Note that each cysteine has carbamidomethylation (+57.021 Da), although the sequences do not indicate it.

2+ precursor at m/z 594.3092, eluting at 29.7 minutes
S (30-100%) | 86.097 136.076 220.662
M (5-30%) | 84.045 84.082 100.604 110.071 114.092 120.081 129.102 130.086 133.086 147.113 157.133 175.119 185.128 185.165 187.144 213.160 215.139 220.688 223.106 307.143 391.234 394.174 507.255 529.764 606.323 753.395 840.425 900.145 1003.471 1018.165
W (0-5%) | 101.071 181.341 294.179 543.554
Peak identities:
K-17 immonium: 84.08
L/I immonium: 86.10
F immonium: 120.08
y1-18: 129.10
y1-17: 130.09
Y immonium: 136.08
y1: 147.11
a2: 157.13
b2: 185.13
int(VL-28): 185.17
int(VL): 213.16
y2: 307.14
y3: 394.17
y4: 507.26
y5: 606.32
y6: 753.40
y7: 840.43
Match: LAYSFVLSCK (0.99)
Elemental formula: C55H86N12O15S | Calculated mass: 1186.6056 Da | Mass error: -1.5 ppm | Intensity explained: 66% | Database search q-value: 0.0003 | From protein: High molecular weight rhoptry protein 2 (RhopH2, C0H571) | Residues: 904-913 | Organism: Plasmodium falciparum | Observed mass: 1186.604 Da | Stretches of unproven order: L1-A2

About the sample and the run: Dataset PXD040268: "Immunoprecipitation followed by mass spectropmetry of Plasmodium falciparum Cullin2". Sample: Plasmodium falciparum 3D7. Sample details: material: asexual blood-stage parasites (saponin-isolated); genotype: PfCullin-2-cDDHA knock-in (HA-tagged); treatment: bait PfCullin-2-HA; extract: anti-HA immunoprecipitate. The digest was prepared with trypsin. Instrument: Q Exactive HF, HCD.